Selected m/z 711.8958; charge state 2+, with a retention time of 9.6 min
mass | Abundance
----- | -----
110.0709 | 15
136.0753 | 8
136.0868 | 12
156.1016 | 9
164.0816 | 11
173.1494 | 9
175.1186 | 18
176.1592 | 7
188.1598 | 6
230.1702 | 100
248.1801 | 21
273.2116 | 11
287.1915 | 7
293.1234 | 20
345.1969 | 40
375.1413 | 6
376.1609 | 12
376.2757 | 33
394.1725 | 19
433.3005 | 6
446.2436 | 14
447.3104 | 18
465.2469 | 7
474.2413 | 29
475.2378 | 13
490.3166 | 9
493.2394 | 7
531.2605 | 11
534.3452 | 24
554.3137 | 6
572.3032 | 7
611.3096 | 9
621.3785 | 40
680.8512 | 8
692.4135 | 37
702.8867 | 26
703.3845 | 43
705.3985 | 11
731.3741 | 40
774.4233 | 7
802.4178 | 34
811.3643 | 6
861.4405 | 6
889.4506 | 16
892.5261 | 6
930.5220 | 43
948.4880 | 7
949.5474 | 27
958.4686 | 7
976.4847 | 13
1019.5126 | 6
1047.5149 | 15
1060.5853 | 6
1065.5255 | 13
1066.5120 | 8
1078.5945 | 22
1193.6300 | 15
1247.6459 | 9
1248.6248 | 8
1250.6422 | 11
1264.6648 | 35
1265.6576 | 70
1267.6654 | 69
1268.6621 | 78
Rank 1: [TMT6plex]-DEGK[Lactyl]ASSAK[TMT6plex]
Confidence: 0.75
Assignments: intact tag = 230.17, precursor-NH3++ = 703.38, b4 = 731.37, y4 = 621.38, b1 = 345.20, y5 = 692.41, b5 = 802.42, y1 = 376.28, b2 = 474.24, y7 = 949.55, precursor-H2O++ = 702.89, y3 = 534.35, y8 = 1078.59, y2 = 447.31, b6 = 889.45, b8 = 1047.51, a2 = 446.24, b7 = 976.48, b3 = 531.26, a5 = 774.42, b7-H2O = 958.47, a7 = 948.49, y6 = 892.53, y8-H2O = 1060.59

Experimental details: The sample analysed here came from Homo sapiens. The sample: material: vitreous humor. Digest: trypsin. Instrument and fragmentation method: Orbitrap Exploris 480, HCD.